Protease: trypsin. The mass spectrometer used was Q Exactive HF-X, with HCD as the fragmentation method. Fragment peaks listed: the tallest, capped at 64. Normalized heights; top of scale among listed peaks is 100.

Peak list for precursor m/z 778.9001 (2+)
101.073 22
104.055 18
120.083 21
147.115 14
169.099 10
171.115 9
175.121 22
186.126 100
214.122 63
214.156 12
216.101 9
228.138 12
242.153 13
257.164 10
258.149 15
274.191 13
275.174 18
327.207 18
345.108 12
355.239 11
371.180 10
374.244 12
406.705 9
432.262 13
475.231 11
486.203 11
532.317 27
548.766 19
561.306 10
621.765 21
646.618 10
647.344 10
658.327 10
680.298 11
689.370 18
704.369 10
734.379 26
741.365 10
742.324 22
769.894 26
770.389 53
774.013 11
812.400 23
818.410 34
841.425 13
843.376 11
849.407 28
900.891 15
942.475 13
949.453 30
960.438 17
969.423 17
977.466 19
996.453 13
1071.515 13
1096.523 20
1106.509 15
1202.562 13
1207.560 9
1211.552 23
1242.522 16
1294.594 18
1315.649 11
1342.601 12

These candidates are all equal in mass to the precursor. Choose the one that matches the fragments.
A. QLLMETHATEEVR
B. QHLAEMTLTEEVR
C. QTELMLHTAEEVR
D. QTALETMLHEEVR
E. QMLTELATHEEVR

Selected: A, QLLMETHATEEVR.

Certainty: 99%
Labelled peaks:
- 101.073: a1
- 104.055: M immonium
- 175.121: y1
- 214.156: a2
- 242.153: b2
- 257.164: y2-NH3
- 274.191: y2
- 355.239: b3
- 475.231: internal-LMET
- 658.327: y11^2
- 704.369: y6
- 769.894: p-H2O^2
- 770.389: p-NH3^2
- 841.425: y7
- 942.475: y8
- 1071.515: y9
- 1202.562: y10
- 1315.649: y11
Probable second peptide in the scan: NVLDGQNAVQSTEQDSNGTVQK (3+, m/z 778.05): y1 147.115, b2 214.122, y2 275.174, b3 327.207, y3 374.244, y5 532.317, b7 741.365, b8 812.400